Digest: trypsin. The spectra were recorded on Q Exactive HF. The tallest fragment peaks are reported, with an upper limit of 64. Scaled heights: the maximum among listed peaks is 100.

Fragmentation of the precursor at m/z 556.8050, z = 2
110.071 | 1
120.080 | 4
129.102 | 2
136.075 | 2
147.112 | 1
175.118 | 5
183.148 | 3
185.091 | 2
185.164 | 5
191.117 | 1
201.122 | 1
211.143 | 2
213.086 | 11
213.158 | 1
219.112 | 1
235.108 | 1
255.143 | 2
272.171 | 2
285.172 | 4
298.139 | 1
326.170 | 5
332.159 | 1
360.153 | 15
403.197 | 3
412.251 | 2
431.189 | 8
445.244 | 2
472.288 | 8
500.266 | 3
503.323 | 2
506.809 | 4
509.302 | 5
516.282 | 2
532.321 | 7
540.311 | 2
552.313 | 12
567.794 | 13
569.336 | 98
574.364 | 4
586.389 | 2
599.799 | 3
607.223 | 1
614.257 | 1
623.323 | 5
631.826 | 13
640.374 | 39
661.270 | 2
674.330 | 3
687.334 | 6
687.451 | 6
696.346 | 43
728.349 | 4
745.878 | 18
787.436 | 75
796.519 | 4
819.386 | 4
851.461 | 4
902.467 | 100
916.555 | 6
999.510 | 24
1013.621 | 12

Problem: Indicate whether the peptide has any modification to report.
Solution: No modifications to list.

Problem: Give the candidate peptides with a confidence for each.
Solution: LPDFAPPSIR
Match probability: 99%

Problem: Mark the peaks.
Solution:
175.118,y(1)
472.288,y(4)
569.336,y(5)
285.172,y(5)^2
640.374,y(6)
787.436,y(7)
902.467,y(8)
999.510,y(9)
500.266,y(9)^2
211.143,b(2)
326.170,b(3)
552.313,y(5)-NH3
183.148,a(2)
185.091,internal-PS
191.117,internal-FA-CO
201.122,internal-SI
213.086,internal-PD
219.112,internal-FA
360.153,internal-PDF
431.189,internal-PDFA
120.080,immonium F

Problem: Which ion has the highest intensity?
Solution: The identity of the m/z 902.467 peak is y(8): the last 8 residues (DFAPPSIR), charge 1+.